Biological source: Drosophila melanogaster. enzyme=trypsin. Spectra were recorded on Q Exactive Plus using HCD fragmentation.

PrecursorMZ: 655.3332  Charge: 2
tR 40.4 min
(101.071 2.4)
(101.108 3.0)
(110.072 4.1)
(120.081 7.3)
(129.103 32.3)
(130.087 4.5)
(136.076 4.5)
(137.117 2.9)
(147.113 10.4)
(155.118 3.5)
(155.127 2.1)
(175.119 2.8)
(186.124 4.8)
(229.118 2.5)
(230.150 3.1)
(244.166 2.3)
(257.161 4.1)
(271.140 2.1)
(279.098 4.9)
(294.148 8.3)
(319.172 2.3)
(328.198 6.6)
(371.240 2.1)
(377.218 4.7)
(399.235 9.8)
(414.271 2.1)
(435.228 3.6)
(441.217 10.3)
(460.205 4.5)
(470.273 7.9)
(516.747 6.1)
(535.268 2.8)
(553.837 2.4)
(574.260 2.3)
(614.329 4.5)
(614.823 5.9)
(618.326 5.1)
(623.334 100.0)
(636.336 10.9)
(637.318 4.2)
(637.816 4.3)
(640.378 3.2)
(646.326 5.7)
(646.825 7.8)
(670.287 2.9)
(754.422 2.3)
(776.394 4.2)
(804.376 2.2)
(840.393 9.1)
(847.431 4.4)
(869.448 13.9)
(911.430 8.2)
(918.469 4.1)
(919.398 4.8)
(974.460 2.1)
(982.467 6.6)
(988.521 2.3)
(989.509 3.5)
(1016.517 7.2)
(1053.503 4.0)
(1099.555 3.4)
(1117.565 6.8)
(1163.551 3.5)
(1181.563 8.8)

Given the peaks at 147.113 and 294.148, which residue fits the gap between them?
The match is methionine (M) with oxidation: gap 147.035, residue mass 147.035.

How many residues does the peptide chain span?
Number of residues: 13.

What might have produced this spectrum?
KGAAAAGLNDFM[Oxidation]K
Certainty: 99%

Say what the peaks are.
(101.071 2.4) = ?
(101.108 3.0) = a1
(110.072 4.1) = ?
(120.081 7.3) = F immonium
(129.103 32.3) = y1-H2O
(130.087 4.5) = y1-NH3
(136.076 4.5) = ?
(137.117 2.9) = ?
(147.113 10.4) = y1
(155.118 3.5) = ?
(155.127 2.1) = ?
(175.119 2.8) = ?
(186.124 4.8) = b2
(229.118 2.5) = ?
(230.150 3.1) = y2-CH4SO
(244.166 2.3) = ?
(257.161 4.1) = b3
(271.140 2.1) = internal-GAAA
(279.098 4.9) = ?
(294.148 8.3) = y2
(319.172 2.3) = ?
(328.198 6.6) = b4
(371.240 2.1) = a5
(377.218 4.7) = y3-CH4SO
(399.235 9.8) = b5
(414.271 2.1) = ?
(435.228 3.6) = b10(2+)
(441.217 10.3) = y3
(460.205 4.5) = ?
(470.273 7.9) = b6
(516.747 6.1) = ?
(535.268 2.8) = ?
(553.837 2.4) = ?
(574.260 2.3) = ?
(614.329 4.5) = ?
(614.823 5.9) = ?
(618.326 5.1) = ?
(623.334 100.0) = p-CH4SO(2+)
(636.336 10.9) = ?
(637.318 4.2) = ?
(637.816 4.3) = ?
(640.378 3.2) = b8
(646.326 5.7) = p-H2O(2+)
(646.825 7.8) = p-NH3(2+)
(670.287 2.9) = y5
(754.422 2.3) = b9
(776.394 4.2) = y7-CH4SO
(804.376 2.2) = ?
(840.393 9.1) = y7
(847.431 4.4) = y8-CH4SO
(869.448 13.9) = b10
(911.430 8.2) = y8
(918.469 4.1) = y9-CH4SO
(919.398 4.8) = ?
(974.460 2.1) = ?
(982.467 6.6) = y9
(988.521 2.3) = a11
(989.509 3.5) = y10-CH4SO
(1016.517 7.2) = b11
(1053.503 4.0) = y10
(1099.555 3.4) = b12-CH4SO
(1117.565 6.8) = y12-CH4SO
(1163.551 3.5) = b12
(1181.563 8.8) = y12

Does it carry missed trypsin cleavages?
Missed sites: 1, after K1.

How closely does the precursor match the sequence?
Referenced to the computed m/z of 655.3321, the error is +1.7 ppm.

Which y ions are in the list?
y1, y2, y3, y5, y7, y8, y9, y10 and y12.